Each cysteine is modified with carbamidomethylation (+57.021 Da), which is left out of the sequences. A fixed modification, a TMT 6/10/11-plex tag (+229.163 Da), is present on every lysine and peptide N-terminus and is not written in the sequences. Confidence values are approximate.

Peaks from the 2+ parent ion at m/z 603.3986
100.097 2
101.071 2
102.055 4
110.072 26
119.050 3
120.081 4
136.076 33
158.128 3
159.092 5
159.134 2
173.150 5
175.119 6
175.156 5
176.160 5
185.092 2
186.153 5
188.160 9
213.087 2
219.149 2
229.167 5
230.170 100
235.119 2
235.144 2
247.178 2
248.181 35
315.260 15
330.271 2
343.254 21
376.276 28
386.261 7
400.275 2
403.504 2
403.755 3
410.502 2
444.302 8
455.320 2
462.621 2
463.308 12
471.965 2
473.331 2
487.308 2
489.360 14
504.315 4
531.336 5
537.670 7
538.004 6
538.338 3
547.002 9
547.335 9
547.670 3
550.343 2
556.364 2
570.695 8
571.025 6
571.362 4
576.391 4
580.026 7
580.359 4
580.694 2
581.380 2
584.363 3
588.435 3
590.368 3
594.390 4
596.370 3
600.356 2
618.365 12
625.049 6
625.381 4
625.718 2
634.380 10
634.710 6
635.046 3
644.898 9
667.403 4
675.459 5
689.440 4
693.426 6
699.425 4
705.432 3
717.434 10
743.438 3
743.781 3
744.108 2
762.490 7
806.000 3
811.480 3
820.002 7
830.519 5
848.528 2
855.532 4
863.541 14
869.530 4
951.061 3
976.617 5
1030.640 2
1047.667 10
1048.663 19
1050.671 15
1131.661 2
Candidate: LTSSVLK
Match probability: 0.99
Other possibilities: -
PTMs: only the fixed ones | Elemental formula: C49[13C]8H102N10[15N]2O15 | Monoisotopic mass: 1204.7797 Da | Precursor error: +2.5 ppm | Bonds covered: 6 of 6 | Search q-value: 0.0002 | Order not fixed by the main ion series: none
Labelled peaks: whole tag (230.170); y(1) (376.276); b(1) (343.254); a(1) (315.260); y(6) (863.541); y(2) (489.360); b(4) (618.365); b(5) (717.434); b(2) (444.302); y(5) (762.490); y(4) (675.459); b(6) (830.519); b(3) (531.336); a(5) (689.440); b(5)-H2O (699.425); parent-H2O^2 (594.390); a(4) (590.368); b(4)-H2O (600.356)

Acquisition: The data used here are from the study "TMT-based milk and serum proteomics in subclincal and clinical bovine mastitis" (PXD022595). The biological material was derived from Bos taurus. Conditions of this sample: material: serum. Digest: trypsin. The mass spectrometer was Q Exactive.